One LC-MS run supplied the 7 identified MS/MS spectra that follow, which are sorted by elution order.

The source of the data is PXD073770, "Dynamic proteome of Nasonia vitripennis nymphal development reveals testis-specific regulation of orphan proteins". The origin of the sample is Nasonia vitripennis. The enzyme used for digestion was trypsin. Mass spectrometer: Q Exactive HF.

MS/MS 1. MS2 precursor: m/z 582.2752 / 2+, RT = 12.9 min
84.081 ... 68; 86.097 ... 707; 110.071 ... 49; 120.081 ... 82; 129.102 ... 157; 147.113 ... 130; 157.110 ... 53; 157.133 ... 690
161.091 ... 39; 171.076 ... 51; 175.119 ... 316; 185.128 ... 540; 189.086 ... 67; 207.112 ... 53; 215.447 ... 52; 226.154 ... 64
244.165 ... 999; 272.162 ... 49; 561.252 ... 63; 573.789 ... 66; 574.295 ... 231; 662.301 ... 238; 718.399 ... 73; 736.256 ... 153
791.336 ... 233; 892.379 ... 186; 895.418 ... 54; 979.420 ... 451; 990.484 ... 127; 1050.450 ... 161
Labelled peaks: 84.08 [imm(K-NH3)], 86.10 [imm(L/I)], 129.10 [y1-H2O], 147.11 [y1], 157.13 [a2], 161.09 [internal ST-CO], 171.08 [internal ST-H2O], 185.13 [b2], 189.09 [internal ST], 226.15 [y2-H2O], 244.17 [y2], 272.16 [b3], 561.25 [y5], 662.30 [y6], 791.34 [y7], 892.38 [y8], 979.42 [y9], 1050.45 [y10]
Likeliest peptide: LASTETSDDPK, 0.99
Mods: none; Chemical formula: C47H78N12O22; Precursor error: +0.4 ppm; Share of listed intensity explained: 79%; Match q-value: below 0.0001; Order not shown by the fragments: S7-D9

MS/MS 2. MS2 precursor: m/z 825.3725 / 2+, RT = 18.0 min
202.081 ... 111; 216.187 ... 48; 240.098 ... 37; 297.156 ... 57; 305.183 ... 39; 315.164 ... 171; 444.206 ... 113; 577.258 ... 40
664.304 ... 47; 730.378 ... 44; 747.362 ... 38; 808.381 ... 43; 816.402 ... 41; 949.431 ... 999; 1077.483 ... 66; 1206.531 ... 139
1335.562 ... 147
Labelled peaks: 202.08 [b2], 297.16 [b3-H2O], 315.16 [b3], 444.21 [b4], 577.26 [y6], 664.30 [y7], 949.43 [y10], 1077.48 [y11], 1206.53 [y12], 1335.56 [y13]
Likeliest peptide: NSLEEQPSTSGSGSNR, 0.90
Mods: none; Chemical formula: C63H104N22O30; Precursor error: +1.0 ppm; Share of listed intensity explained: 87%; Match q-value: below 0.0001; Order not shown by the fragments: N1-S2, P7-T9, G11-R16

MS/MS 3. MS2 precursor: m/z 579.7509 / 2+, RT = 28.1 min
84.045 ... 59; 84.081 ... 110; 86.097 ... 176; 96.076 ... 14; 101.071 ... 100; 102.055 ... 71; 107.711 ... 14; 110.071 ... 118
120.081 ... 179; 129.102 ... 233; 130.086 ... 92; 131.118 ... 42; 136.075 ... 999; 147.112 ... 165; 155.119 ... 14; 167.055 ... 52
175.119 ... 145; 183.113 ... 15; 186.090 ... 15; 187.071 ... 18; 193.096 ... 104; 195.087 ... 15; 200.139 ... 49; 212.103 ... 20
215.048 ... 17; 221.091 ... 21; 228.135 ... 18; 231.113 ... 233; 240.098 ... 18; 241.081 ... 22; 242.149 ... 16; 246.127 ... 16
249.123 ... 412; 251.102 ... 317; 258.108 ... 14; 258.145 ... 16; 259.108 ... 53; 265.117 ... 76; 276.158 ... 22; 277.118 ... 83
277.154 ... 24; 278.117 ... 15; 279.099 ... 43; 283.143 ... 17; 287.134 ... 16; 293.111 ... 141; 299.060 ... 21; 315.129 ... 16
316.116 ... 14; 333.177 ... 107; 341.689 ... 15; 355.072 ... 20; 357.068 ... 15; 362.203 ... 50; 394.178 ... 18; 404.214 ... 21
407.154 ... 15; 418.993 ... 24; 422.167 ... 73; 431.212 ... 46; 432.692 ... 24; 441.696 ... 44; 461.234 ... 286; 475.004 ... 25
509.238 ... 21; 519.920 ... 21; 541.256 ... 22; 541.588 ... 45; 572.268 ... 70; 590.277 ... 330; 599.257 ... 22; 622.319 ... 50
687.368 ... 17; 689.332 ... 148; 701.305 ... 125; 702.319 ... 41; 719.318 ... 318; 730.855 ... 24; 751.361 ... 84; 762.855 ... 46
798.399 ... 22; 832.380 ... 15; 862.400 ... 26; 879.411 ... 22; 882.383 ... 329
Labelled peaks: 84.05 [imm(E-H2O)], 84.08 [imm(K-NH3)], 102.06 [a1], 120.08 [imm(F)], 129.10 [y1-H2O], 130.09 [y1-NH3], 136.08 [imm(Y)], 147.11 [y1], 187.07 [internal EG], 240.10 [internal EGA-H2O], 249.12 [a2], 258.11 [internal EGA], 258.15 [y2-H2O], 259.11 [b2-H2O], 265.12 [internal YE-CO], 276.16 [y2], 277.12 [b2], 293.11 [internal YE], 315.13 [internal EGAG], 316.12 [internal EEG], 333.18 [y3], 404.21 [y4], 422.17 [b3-H2O], 432.69 [y8-H2O^2], 441.70 [y8^2], 461.23 [y5], 572.27 [y6-H2O], 590.28 [y6], 701.31 [y7-H2O], 719.32 [y7], 882.38 [y8]
Likeliest peptide: EFYEEGAGEK, 0.99
Mods: none; Chemical formula: C51H71N11O20; Precursor error: -0.4 ppm; Share of listed intensity explained: 64%; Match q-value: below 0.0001; Order not shown by the fragments: E1-F2
Probably mixed in: DYQELM[Oxidation]NTK/2 at m/z 579.26, with 279.10 [b2], 362.20 [y3], 407.15 [b3], 509.24 [y4], 622.32 [y5], 751.36 [y6]

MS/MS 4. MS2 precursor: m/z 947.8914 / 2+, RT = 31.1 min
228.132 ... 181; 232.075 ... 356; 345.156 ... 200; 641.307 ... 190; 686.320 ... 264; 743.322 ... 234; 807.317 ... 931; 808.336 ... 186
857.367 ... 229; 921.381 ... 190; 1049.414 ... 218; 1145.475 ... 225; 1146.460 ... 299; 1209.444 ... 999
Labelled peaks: 228.13 [internal IN], 232.08 [b2], 345.16 [b3], 686.32 [b6], 743.32 [y6-CH4SO], 807.32 [y6], 857.37 [y7-CH4SO], 1049.41 [y8], 1209.44 [y9]
Likeliest peptide: AC[Carbamidomethyl]INNIC[Carbamidomethyl]QNPC[Carbamidomethyl]M[Oxidation]NNR, 0.90
Mods: carbamidomethylation on C2, carbamidomethylation on C7, carbamidomethylation on C11 and oxidation on M12; Chemical formula: C71H119N27O26S4; Precursor error: -1.1 ppm; Share of listed intensity explained: 77%; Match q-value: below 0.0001; Order not shown by the fragments: A1-C2, N4-I6, Q8-N9, P10-R15

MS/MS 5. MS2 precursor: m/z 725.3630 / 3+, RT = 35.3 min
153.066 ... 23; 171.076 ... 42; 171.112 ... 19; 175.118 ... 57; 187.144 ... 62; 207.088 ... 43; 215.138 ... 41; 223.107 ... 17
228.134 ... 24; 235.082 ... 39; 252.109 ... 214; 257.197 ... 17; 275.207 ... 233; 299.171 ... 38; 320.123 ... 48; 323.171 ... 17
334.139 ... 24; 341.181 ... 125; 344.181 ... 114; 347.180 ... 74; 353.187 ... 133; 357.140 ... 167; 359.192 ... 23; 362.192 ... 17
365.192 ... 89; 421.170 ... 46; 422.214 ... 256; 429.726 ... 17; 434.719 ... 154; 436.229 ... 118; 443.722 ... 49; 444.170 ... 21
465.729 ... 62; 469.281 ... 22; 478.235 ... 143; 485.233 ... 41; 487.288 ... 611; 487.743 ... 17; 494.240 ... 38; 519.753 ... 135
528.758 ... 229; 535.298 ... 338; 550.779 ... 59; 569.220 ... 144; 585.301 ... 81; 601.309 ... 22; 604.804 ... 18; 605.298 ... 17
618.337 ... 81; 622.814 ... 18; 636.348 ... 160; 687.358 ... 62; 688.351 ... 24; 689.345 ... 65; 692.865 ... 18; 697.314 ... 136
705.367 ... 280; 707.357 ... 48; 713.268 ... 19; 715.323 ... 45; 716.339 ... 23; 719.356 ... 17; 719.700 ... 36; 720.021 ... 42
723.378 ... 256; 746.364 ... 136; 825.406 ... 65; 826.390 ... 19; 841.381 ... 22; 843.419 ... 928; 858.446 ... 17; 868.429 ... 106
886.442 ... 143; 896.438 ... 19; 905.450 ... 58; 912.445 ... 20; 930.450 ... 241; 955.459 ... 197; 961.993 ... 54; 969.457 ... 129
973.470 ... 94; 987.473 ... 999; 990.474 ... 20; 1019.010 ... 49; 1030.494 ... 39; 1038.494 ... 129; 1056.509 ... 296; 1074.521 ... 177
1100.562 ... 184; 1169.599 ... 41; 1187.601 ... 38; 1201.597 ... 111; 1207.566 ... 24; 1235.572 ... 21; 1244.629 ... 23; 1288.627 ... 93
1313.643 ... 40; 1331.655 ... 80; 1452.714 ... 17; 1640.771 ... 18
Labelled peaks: 171.11 [internal AV], 187.14 [internal TL-CO], 215.14 [internal TL], 228.13 [internal NI], 235.08 [b2-NH3], 252.11 [b2], 257.20 [y2-H2O], 275.21 [y2], 299.17 [internal NIA], 341.18 [internal PDK], 347.18 [b3-H2O], 353.19 [b7-H2O^2], 357.14 [internal PGSD], 359.19 [internal AVTS], 362.19 [b7^2], 365.19 [b3], 422.21 [y8^2], 434.72 [b8-H2O^2], 436.23 [b4], 443.72 [b8^2], 465.73 [y9^2], 469.28 [y4-H2O], 478.24 [b9-H2O^2], 485.23 [y10-H2O^2], 487.29 [y4], 494.24 [y10^2], 528.76 [b10-H2O^2], 535.30 [b5], 550.78 [y11^2], 569.22 [internal PGSDPD], 585.30 [b11-H2O^2], 601.31 [y12^2], 618.34 [b6-H2O], 622.81 [b12^2], 636.35 [b6], 689.35 [y6], 705.37 [b7-H2O], 719.36 [p-H2O^3], 723.38 [b7], 746.36 [y7], 825.41 [y8-H2O], 826.39 [y8-NH3], 843.42 [y8], 858.45 [a8], 868.43 [b8-H2O], 886.44 [b8], 896.44 [y18-H2O^2], 905.45 [y18^2], 912.45 [y9-H2O], 930.45 [y9], 955.46 [b9-H2O], 961.99 [y19^2], 969.46 [y10-H2O], 973.47 [b9], 987.47 [y10], 1019.01 [y20^2], 1056.51 [b10-H2O], 1074.52 [b10], 1100.56 [y11], 1169.60 [b11-H2O], 1187.60 [b11], 1201.60 [y12], 1244.63 [b12], 1288.63 [y13], 1313.64 [b13-H2O], 1331.66 [b13]
Likeliest peptide: HNIAVTSYSTLGSPGSDPDKK, 0.99
Mods: none; Chemical formula: C93H148N26O34; Precursor error: +0.9 ppm; Share of listed intensity explained: 86%; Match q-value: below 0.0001; Order not shown by the fragments: S16-D17, P18-D19

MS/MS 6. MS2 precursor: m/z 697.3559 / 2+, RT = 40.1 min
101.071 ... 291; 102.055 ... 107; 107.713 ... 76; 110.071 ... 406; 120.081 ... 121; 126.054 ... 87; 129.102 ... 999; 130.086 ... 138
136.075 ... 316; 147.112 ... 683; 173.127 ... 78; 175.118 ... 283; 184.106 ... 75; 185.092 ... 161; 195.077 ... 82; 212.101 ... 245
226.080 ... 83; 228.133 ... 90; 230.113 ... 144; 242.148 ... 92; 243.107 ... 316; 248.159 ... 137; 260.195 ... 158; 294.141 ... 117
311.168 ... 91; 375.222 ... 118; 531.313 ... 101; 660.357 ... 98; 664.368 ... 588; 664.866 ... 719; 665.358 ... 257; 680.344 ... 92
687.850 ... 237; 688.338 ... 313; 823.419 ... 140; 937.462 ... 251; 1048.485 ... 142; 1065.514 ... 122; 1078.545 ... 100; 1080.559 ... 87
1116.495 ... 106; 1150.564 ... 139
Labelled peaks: 101.07 [a1], 102.06 [imm(E)], 129.10 [y1-H2O], 130.09 [y1-NH3], 136.08 [imm(Y)], 147.11 [y1], 212.10 [b2-H2O], 230.11 [b2], 260.20 [y2], 311.17 [b3-H2O], 375.22 [y3], 531.31 [y5], 660.36 [y6], 688.34 [p-H2O^2], 823.42 [y7], 937.46 [y8], 1048.49 [y9-NH3], 1065.51 [y9], 1116.50 [b10-H2O]
Likeliest peptide: QTVQNYEGVDIK, 0.90
Mods: none; Chemical formula: C60H96N16O22; Precursor error: +6.3 ppm; Share of listed intensity explained: 51%; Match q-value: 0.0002; Order not shown by the fragments: Q1-T2, G8-V9

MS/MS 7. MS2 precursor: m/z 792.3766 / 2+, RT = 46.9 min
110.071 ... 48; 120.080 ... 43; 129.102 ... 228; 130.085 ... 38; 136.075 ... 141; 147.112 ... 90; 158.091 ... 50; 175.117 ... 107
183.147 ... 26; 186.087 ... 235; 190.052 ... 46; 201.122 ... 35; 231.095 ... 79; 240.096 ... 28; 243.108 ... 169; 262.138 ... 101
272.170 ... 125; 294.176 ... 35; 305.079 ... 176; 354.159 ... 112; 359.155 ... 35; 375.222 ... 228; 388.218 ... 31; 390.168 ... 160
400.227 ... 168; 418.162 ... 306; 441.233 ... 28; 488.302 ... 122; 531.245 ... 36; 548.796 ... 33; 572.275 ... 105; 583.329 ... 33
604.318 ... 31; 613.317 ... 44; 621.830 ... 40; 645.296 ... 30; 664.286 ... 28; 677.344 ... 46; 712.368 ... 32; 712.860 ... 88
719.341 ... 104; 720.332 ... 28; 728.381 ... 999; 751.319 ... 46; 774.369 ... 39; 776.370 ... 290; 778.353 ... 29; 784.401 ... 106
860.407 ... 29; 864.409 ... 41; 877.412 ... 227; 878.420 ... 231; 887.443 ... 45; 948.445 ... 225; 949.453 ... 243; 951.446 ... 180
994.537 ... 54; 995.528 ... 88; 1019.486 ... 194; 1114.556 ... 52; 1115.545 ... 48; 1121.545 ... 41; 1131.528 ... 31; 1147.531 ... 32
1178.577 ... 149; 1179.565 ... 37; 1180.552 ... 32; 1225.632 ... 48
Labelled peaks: 129.10 [y1-H2O], 130.09 [y1-NH3], 136.08 [imm(Y)], 147.11 [y1], 158.09 [a2], 186.09 [b2], 243.11 [b3], 388.22 [y4], 664.29 [y6], 720.33 [b8], 751.32 [y7], 864.41 [y8], 887.44 [y9-CH4SO], 951.45 [y9], 1121.55 [y11], 1178.58 [y12]
Likeliest peptide: NAGYGGLSLSM[Oxidation]EGPSK, 0.90
Mods: oxidation on M11; Chemical formula: C66H106N18O25S; Precursor error: +5.6 ppm; Share of listed intensity explained: 21%; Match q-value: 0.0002; Order not shown by the fragments: N1-A2, G6-L7, M11-E12, G13-S15
Probably mixed in: KVHFAGGSPLTEQAATGFGDQPR/3 at m/z 791.06, with 175.12 [y1], 272.17 [y2], 400.23 [y3], 572.28 [y5], 583.33 [b5], 719.34 [y6], 776.37 [y7], 877.41 [y8], 948.45 [y9], 994.54 [b10], 1019.49 [y10]